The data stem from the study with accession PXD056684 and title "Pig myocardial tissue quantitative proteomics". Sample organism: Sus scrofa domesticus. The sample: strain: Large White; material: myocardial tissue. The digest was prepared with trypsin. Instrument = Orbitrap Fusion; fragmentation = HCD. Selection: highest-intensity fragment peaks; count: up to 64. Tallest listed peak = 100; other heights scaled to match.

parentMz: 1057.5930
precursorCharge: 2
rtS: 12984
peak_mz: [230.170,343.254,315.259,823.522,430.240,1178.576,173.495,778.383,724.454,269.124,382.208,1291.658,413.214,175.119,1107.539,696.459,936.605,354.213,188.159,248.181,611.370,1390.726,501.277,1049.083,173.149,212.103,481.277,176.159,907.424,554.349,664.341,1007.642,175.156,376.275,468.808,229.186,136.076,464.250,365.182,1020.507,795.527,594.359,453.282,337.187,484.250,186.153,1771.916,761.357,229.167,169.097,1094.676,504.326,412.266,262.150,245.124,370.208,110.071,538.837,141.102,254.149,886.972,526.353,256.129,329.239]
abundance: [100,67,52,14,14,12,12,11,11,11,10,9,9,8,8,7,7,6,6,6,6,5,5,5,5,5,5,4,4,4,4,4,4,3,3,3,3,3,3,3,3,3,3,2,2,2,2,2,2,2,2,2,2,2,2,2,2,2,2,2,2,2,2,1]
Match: [TMT6plex]-LPNGLVIASLENYAPASR
Confidence in the match: secure
Other possibilities: nothing close
Formula: C92[13C]4H157N24[15N]O28; Theoretical neutral mass: 2113.1734 Da; Precursor error: -0.9 ppm; Matched intensity: 84%; Order not fixed by the main ion series: P2-N3, P15-A16
Labelled peaks:
136.08 imm(Y)
141.10 internal AP-CO
169.10 internal AP
175.12 y(1)
212.10 internal PN
230.17 intact tag
245.12 y(2)-NH3
256.13 internal PAS
262.15 y(2)
269.12 internal PNG
315.26 a(1)
343.25 b(1)
382.21 internal PNGL
413.21 y(4)-NH3
430.24 y(4)
481.28 internal PNGLV
484.25 y(5)-NH3
501.28 y(5)
526.35 a(3)
554.35 b(3)
594.36 internal PNGLVI
611.37 b(4)
664.34 y(6)
696.46 a(5)
724.45 b(5)
761.36 y(7)-NH3
778.38 y(7)
795.53 a(6)
823.52 b(6)
907.42 y(8)
936.61 b(7)
1007.64 b(8)
1020.51 y(9)
1049.08 prec-NH3(2+)
1094.68 b(9)
1107.54 y(10)
1178.58 y(11)
1291.66 y(12)
1390.73 y(13)
1771.92 y(17)